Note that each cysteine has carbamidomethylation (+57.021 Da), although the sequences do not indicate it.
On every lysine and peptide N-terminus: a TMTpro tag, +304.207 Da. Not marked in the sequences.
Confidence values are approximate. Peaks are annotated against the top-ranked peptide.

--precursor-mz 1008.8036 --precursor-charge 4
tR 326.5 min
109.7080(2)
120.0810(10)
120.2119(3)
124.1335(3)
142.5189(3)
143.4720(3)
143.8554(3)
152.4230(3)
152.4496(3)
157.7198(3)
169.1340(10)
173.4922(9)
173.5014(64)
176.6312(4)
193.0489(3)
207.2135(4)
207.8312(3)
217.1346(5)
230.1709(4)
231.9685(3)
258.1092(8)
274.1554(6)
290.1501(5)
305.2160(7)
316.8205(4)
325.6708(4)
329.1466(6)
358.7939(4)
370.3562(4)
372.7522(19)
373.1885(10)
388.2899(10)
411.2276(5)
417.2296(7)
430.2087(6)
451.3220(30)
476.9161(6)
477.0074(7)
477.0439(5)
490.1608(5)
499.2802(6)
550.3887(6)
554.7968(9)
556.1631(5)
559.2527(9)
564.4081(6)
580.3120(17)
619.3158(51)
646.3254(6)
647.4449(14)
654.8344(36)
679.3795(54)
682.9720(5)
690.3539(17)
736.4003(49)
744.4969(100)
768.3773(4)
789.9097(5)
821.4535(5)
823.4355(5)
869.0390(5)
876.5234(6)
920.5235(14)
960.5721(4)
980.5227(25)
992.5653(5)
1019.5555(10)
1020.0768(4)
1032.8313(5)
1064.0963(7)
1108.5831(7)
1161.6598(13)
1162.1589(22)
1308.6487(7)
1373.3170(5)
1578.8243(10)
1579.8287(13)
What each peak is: 744.4969 is y4, 679.3795 is b4, 736.4003 is b5, 451.3220 is y1, 980.5227 is b7, 1162.1589 is y16(2+) isotope, 372.7522 is y4(2+), 580.3120 is b3, 647.4449 is y3, 1161.6598 is y16(2+), 373.1885 is internal PFQ, 1578.8243 is b25-NH3(2+), 120.0810 is imm F, 258.1092 is internal QE, 1108.5831 is b8, 305.2160 is tag ion, 550.3887 is y2, 430.2087 is internal GPFQ, 329.1466 is internal QEA, 290.1501 is internal AAF, 960.5721 is y6, 1020.0768 is y13(2+)
Ranking:
1. GSMVGPFQEAAFALPVSGMDKPVFTDPPVK (confidence 0.90)
PTMs: only the fixed ones | Elemental formula: C167[13C]21H294N36[15N]6O50S2 | Organism: Mus musculus | Residues whose order the peaks leave open: G1-M3, P6-F7, E9-L14, P15-S17, G18-F24, T25-D26

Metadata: Taxonomy: Mus musculus. The protease here was trypsin. Acquisition details: instrument Orbitrap Fusion, fragmentation HCD.